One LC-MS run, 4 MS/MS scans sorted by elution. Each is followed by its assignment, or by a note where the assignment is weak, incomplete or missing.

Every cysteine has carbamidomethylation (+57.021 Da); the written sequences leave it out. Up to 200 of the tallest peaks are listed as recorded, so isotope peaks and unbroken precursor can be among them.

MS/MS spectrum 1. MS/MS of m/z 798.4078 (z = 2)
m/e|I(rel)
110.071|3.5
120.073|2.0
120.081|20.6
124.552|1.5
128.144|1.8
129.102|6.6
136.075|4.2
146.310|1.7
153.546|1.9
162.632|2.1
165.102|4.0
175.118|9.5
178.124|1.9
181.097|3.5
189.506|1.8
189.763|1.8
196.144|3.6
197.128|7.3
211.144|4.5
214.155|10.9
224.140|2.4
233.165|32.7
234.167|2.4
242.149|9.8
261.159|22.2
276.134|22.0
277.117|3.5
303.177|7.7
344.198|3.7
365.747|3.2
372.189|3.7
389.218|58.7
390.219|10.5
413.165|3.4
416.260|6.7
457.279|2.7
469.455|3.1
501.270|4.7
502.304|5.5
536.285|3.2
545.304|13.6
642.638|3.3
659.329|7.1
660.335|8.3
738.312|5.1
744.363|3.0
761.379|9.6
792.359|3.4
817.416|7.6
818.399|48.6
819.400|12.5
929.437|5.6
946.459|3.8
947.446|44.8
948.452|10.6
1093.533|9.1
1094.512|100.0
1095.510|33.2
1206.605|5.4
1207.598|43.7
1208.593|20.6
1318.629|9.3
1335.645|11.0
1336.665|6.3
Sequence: IFQIFEGTN[+0.9840]EIQR
Confidence: confident
PTMs: deamidation on N9
Bond coverage: 11 of 12
Peak annotations: immonium F (120.081) | y1 (175.118) | int. QI-CO (214.155) | a2 (233.165) | a2 isotope (234.167) | int. QI (242.149) | b2 (261.159) | int. FQ (276.134) | int. FE (277.117) | y2 (303.177) | b3-NH3 (372.189) | b3 (389.218) | b3 isotope (390.219) | y3 (416.260) | b4 (502.304) | int. FQIF (536.285) | y4 (545.304) | y11-H2O²⁺ (659.329) | y5 (660.335) | y6 (761.379) | b7-H2O (817.416) | y7 (818.399) | y7 isotope (819.400) | y8-H2O (929.437) | y8 (947.446) | y8 isotope (948.452) | y9 (1094.512) | y9 isotope (1095.510) | y10 (1207.598) | y10 isotope (1208.593) | y11-NH3 (1318.629) | y11 (1335.645)

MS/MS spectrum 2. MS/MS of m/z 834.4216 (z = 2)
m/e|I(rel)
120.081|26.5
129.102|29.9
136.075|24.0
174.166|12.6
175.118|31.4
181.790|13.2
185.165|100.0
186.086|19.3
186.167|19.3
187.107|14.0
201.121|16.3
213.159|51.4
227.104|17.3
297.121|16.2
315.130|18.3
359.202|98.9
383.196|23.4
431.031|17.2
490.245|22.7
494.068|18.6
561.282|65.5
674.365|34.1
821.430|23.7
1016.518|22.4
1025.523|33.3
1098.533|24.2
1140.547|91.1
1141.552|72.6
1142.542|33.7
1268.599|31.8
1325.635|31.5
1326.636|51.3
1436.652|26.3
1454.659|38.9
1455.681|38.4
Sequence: VIEGQN[+0.9840]GFFIAMPSR isolated at M+1
Confidence: probable
PTMs: deamidation on N6
Bond coverage: 11 of 14
Peak annotations: immonium F (120.081) | y1 (175.118) | a2 (185.165) | int. GQ (186.086) | a2 isotope (186.167) | b2 (213.159) | int. EGQ-H2O (297.121) | int. EGQ (315.130) | y3 (359.202) | y4 (490.245) | y5 (561.282) | y6 (674.365) | y7 (821.430) | y9 (1025.523) | y10 (1140.547) | y10 isotope (1141.552) | y11 (1268.599) | y12 (1325.635) | y12 isotope (1326.636) | y13-H2O (1436.652) | y13 (1454.659)

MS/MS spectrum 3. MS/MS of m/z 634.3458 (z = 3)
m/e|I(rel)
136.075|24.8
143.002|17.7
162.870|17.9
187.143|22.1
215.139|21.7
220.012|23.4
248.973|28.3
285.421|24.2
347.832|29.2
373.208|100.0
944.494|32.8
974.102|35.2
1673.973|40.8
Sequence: SALEELVTLDTIEIPEK isolated at M+1
Confidence: possible
Peak annotations: y3 (373.208) | y8 (944.494)

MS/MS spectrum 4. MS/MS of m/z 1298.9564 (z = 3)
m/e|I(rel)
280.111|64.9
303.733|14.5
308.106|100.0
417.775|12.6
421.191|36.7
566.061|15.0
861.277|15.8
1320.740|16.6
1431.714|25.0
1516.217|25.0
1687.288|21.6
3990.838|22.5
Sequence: CFITN[+0.9840]GGIADFYCITALTDKEAPGTHGM[+15.9949]SIFLVEK isolated at M+1
Confidence: possible
Other candidates: CFITNGGIADFYCITALTDKEAP[+15.9949]GTHGMSIFLVEK isolated at M+2 - unlikely; CFITNGGIADFYCITALTDKEAPGTHGM[+15.9949]SIFLVEK isolated at M+2 - unlikely
Peak annotations, taking the likeliest candidate: a2 (280.111) | b2 (308.106) | b3 (421.191) | y13 (1431.714)

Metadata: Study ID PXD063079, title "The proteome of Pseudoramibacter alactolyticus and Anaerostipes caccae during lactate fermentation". The study's record names Anaerostipes caccae and Pseudoramibacter alactolyticus. Digestion: trypsin. These are HCD spectra acquired on Q Exactive.